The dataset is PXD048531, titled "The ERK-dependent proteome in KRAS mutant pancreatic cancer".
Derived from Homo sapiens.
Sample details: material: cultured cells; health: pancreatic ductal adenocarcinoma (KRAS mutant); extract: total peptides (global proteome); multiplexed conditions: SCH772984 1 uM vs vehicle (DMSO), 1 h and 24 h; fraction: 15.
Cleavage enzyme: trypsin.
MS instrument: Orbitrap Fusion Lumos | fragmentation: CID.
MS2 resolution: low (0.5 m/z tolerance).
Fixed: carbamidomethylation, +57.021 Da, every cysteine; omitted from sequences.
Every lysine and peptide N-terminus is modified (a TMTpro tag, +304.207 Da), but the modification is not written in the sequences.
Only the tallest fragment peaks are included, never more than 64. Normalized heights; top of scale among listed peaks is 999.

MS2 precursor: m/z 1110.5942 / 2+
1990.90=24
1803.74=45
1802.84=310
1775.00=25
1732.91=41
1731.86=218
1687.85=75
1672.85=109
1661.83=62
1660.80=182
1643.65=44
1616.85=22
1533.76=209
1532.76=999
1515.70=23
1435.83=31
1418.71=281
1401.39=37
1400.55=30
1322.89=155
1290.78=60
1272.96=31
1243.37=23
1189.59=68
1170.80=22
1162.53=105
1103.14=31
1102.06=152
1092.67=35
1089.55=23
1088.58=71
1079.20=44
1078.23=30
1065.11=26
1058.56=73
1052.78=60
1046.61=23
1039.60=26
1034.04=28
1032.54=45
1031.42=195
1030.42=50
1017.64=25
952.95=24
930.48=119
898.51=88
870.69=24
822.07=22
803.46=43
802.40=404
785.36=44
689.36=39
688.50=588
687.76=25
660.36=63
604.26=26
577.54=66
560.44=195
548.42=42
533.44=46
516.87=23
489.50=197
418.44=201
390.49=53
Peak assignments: {"y14+": 1532.76, "b4+": 688.50, "y8+": 802.40, "y17+": 1802.84, "b10+": 1418.71, "y16+": 1731.86, "y14+ isotope": 1533.76, "b1+": 418.44, "b2+": 489.50, "y10+": 1031.42, "b3+": 560.44, "y15+": 1660.80, "y9+": 930.48, "y11+": 1162.53, "b6+": 898.51, "b13+": 1687.85, "b7+": 1058.56, "b8+": 1189.59, "a4+": 660.36, "y15+ isotope": 1661.83, "b9+": 1290.78, "y5+": 533.44, "y10+ isotope": 1032.54, "y17+ isotope": 1803.74, "y8+ isotope": 803.46, "y16+ isotope": 1732.91, "b4+ isotope": 689.36, "y6+": 604.26, "b14+": 1775.00, "a6+": 870.69, "b12+": 1616.85}
Leading candidate: LAAQPLCMTQPTASGTLR (secure, 99%)
Error: +0.5 ppm; Share of listed intensity explained: 78%; Backbone bonds with an ion: 12 of 17; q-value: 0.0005; Protein match: Rhotekin (RTKN, Q9BST9); Residues: 300-317; Organism: Homo sapiens; Observed mass: 2219.174 Da